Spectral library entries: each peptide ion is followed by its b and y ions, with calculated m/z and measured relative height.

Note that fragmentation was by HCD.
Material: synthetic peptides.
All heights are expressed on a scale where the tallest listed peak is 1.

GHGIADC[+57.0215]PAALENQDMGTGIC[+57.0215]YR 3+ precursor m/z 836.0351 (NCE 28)
175.119; 0.265 = y1
195.088; 0.124 = b2
252.109; 0.115 = b3
338.182; 0.116 = y2
356.148; 0.091 = b7++
404.674; 0.209 = b8++
436.230; 0.117 = b5
440.193; 0.365 = b9++
475.711; 0.483 = b10++
498.213; 0.687 = y3
532.253; 0.090 = b11++
551.257; 0.229 = b6
611.297; 0.119 = y4
668.318; 0.611 = y5
711.288; 0.543 = b7
717.825; 0.092 = b14++
769.366; 0.362 = y6
826.388; 1.000 = y7
879.378; 0.286 = b9
898.409; 0.114 = y16++
950.415; 0.829 = b10
957.428; 0.522 = y8
1063.499; 0.413 = b11
1072.455; 0.652 = y9
1192.542; 0.271 = b12
1200.514; 0.132 = y10
1314.557; 0.396 = y11
1443.599; 0.217 = y12

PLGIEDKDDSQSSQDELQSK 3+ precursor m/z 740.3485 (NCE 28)
147.113; 0.092 = y1
211.144; 0.439 = b2
234.145; 0.245 = y2
268.166; 0.247 = b3
362.203; 0.144 = y3
381.250; 0.127 = b4
424.211; 0.039 = y7++
434.724; 0.019 = b8++
467.727; 0.030 = y8++
475.287; 0.140 = y4
492.238; 0.078 = b9++
510.292; 0.104 = b5
599.783; 0.091 = b11++
604.330; 0.145 = y5
625.319; 0.089 = b6
643.299; 0.082 = b12++
686.815; 0.046 = b13++
719.357; 0.301 = y6
750.844; 0.034 = b14++
753.414; 0.023 = b7
797.863; 0.059 = y14++
808.358; 0.060 = b15++
847.416; 0.155 = y7
855.377; 0.103 = y15++
868.441; 0.028 = b8
872.879; 0.069 = b16++
919.898; 0.249 = y16++
929.421; 0.030 = b17++
934.448; 0.295 = y8
976.440; 0.105 = y17++
983.468; 0.061 = b9
993.450; 0.047 = b18++
1004.951; 1.000 = y18++
1021.480; 0.413 = y9
1061.493; 0.276 = y19++
1070.500; 0.051 = b10
1149.538; 0.038 = y10
1198.559; 0.047 = b11
1236.570; 0.070 = y11
1285.591; 0.031 = b12
1351.597; 0.033 = y12
1466.624; 0.047 = y13

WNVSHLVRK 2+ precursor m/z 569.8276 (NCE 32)
147.113; 0.051 = y1
301.130; 0.891 = b2
303.214; 0.143 = y2
326.716; 0.086 = y5++
370.232; 0.122 = y6++
400.198; 0.151 = b3
402.282; 0.206 = y3
419.767; 0.258 = y7++
476.788; 0.428 = y8++
487.230; 0.026 = b4
496.775; 0.100 = b8++
515.366; 0.307 = y4
624.289; 0.042 = b5
652.425; 0.435 = y5
737.373; 0.052 = b6
739.457; 1.000 = y6
836.441; 0.051 = b7
838.526; 0.619 = y7
952.569; 0.308 = y8
992.542; 0.023 = b8

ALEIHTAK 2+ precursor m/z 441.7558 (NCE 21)
147.113; 0.050 = y1
185.128; 0.529 = b2
218.150; 0.032 = y2
285.174; 0.005 = y5++
314.171; 0.146 = b3
319.198; 0.086 = y3
349.695; 0.192 = y6++
406.237; 0.351 = y7++
427.255; 0.021 = b4
456.257; 0.189 = y4
564.314; 0.038 = b5
569.341; 0.294 = y5
665.362; 0.025 = b6
698.383; 1.000 = y6
736.399; 0.033 = b7
811.467; 0.040 = y7

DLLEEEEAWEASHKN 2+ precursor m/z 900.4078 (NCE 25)
133.061; 0.020 = y1
229.118; 0.853 = b2
261.156; 0.290 = y2
342.202; 0.579 = b3
398.215; 0.271 = y3
471.245; 0.343 = b4
485.247; 0.406 = y4
556.284; 0.489 = y5
600.288; 0.265 = b5
600.768; 0.032 = y10++
665.289; 0.184 = y11++
685.326; 0.483 = y6
729.330; 0.246 = b6
729.810; 0.408 = y12++
786.352; 1.000 = y13++
834.381; 0.154 = b14++
842.894; 0.252 = y14++
858.373; 0.256 = b7
871.406; 0.691 = y7
929.410; 0.432 = b8
942.443; 0.548 = y8
1071.485; 0.377 = y9
1115.489; 0.153 = b9
1200.528; 0.346 = y10
1244.532; 0.114 = b10
1315.569; 0.043 = b11
1329.571; 0.273 = y11
1458.613; 0.116 = y12

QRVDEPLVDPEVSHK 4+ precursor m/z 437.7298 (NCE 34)
147.113; 0.276 = y1
235.640; 0.018 = y4++
250.135; 0.053 = b4++
284.172; 0.317 = y2
285.167; 0.147 = b2
314.656; 0.055 = b5++
348.687; 0.698 = y6++
363.182; 0.245 = b6++
371.204; 0.482 = y3
374.205; 0.029 = y10+++
384.235; 0.067 = b3
406.201; 0.079 = y7++
419.725; 0.038 = b7++
455.735; 0.023 = y8++
470.272; 0.490 = y4
499.262; 0.979 = b4
512.277; 0.028 = y9++
560.803; 0.051 = y10++
599.315; 0.248 = y5
628.305; 1.000 = b5
696.367; 0.959 = y6
725.358; 0.031 = b6
811.394; 0.287 = y7
838.442; 0.179 = b7
910.463; 0.180 = y8
1023.547; 0.053 = y9
1052.537; 0.035 = b9